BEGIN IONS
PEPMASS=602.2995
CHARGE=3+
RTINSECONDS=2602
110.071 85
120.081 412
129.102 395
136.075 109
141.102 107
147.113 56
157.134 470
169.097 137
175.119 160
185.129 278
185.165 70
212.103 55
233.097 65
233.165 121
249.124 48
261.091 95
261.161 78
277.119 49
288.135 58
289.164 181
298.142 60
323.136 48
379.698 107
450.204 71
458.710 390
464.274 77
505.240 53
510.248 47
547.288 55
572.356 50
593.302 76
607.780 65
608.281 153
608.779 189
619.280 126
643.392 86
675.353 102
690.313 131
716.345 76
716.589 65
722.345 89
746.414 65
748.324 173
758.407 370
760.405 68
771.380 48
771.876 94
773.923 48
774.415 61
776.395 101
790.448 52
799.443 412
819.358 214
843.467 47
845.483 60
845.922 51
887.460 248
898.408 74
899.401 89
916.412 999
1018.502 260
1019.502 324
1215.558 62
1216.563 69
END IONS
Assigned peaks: y1 at 175.12 | y2 at 289.16 | y4 at 505.24 | y5 at 619.28 | y6 at 748.32 | y7 at 819.36 | y8 at 916.41 | y8²⁺ at 458.71 | b5 at 547.29 | b6 at 675.35 | b7 at 776.40 | y8-H2O at 898.41 | b3-H2O at 288.14 | internal-PAE at 298.14 | F immonium at 120.08
First choice: FSALQQTLPAENTDNR
Match confidence: very strong
Calculated monoisotopic mass: 1803.8751 Da
Share of listed intensity explained: 35%
Bonds covered: 10 of 15
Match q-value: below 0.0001
Protein: Eukaryotic translation initiation factor 4 gamma 1 (Eif4g1, Q6NZJ6)
Protein positions: 1125-1140
Order not shown by the fragments: F1-Q5, T13-D14

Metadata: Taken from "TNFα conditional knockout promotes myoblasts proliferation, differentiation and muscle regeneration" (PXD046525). Species sampled: Mus musculus. Experimental condition: material: primary myoblasts; genotype: floxed control (Tnf flox); time: 2 days differentiation; extract: nuclear protein fraction. Cleaved with trypsin. These are HCD spectra acquired on Orbitrap Exploris 480.